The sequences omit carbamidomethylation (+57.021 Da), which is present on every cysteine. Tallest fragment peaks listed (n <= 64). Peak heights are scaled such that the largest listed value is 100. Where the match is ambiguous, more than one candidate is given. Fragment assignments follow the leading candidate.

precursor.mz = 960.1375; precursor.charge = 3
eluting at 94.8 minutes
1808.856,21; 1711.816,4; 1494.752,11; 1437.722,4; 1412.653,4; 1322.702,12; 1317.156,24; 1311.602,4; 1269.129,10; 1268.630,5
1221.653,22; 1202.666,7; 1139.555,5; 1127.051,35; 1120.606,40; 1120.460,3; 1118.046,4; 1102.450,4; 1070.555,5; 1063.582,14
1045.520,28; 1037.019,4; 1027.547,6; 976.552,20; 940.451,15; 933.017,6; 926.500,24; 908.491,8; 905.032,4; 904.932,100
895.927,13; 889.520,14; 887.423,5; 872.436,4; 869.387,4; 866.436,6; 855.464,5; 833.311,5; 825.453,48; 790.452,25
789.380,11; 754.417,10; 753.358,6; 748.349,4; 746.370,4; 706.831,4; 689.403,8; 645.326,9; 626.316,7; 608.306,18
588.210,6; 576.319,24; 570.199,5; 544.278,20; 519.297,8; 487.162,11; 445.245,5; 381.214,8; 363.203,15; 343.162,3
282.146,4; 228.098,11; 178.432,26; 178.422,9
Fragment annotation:
y4+ 519.297
y5+ 576.319
y6+ 689.403
y7+ 790.452
y8+ 889.520
y9+ 976.552
y10+ 1063.582
y11+ 1120.606
y12+ 1221.653
y13+ 1322.702
y14+ 1437.722
y15+ 1494.752
y17+ 1711.816
y18+ 1808.856
y18++ 904.932
y19++ 940.451
y21++ 1045.520
y22++ 1127.051
y25++ 1268.630
y26++ 1317.156
b3+ 343.162
b6+ 626.316
b7+ 789.380
b10+ 1070.555
y18-H2O++ 895.927
y22-H2O++ 1118.046
b2-H2O+ 228.098
b6-H2O+ 608.306
int PPS 282.146
int PPSV 381.214
int YPLA 445.245
int PGCGD 487.162
int PPSVY 544.278
int PGCGDT 588.210
y25++ M+1 1269.129
Match: [+43.0058]-TTPPSVYPLAPGCGDTTGSSVTLGCLVK
ID confidence: 65%
Alternative assignments: another sequence or form (confidence 35%)
Precursor neutral mass: 2877.391 Da

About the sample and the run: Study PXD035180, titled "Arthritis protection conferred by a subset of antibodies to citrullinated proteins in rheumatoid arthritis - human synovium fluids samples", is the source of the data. In terms of species, the sample is from Homo sapiens. Sample details: material: synovial fluid, immunoprecipitated; clinical group: rheumatoid arthritis. Digestion protease: trypsin. Precursors were fragmented using HCD; instrument: Orbitrap Fusion Lumos.